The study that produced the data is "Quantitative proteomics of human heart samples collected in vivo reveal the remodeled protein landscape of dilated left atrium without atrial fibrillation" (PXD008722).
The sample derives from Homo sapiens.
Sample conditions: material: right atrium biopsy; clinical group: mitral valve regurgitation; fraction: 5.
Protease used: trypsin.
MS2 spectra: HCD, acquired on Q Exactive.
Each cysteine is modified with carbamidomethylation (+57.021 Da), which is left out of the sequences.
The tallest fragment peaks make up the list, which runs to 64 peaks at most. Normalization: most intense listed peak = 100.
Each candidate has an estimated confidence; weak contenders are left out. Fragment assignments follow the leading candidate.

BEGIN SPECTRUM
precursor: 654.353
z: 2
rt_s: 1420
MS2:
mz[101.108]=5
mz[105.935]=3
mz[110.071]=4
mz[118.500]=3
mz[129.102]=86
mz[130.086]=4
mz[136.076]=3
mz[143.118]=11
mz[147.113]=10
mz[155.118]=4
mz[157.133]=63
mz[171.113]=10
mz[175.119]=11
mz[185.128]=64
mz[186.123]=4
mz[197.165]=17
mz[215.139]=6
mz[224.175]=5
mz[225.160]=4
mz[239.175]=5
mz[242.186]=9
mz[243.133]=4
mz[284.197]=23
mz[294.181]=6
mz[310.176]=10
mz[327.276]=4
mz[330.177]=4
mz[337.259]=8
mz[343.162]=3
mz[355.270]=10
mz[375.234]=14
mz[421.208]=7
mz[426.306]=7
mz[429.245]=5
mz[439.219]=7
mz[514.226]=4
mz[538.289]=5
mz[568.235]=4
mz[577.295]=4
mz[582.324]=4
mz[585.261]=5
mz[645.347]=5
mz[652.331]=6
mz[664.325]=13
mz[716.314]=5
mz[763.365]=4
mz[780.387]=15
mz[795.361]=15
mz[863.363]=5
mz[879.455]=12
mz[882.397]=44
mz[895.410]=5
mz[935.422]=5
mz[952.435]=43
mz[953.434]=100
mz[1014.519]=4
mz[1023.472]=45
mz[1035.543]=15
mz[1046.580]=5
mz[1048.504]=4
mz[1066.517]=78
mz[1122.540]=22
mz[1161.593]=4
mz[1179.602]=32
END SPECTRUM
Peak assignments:
953.434 y9
1066.517 y10
882.397 y8
1179.602 y11
795.361 y7
375.234 y3
664.325 y6
175.119 y1
355.270 b3
242.186 b2
337.259 b3-H2O
426.306 b4
101.108 a1
224.175 b2-H2O
645.347 p-H2O^2+
935.422 y9-H2O
225.160 b2-NH3
1161.593 y11-H2O
327.276 a3
1048.504 y10-H2O
577.295 y5
ID: KLIASMSSDSLR
Reliability: 0.99
Mods: none
Theoretical neutral mass: 1306.6915 Da
Cleavages seen: 9 of 11
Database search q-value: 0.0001
Precursor neutral mass: 1306.691 Da
Stretches of unproven order: S8-D9, S10-L11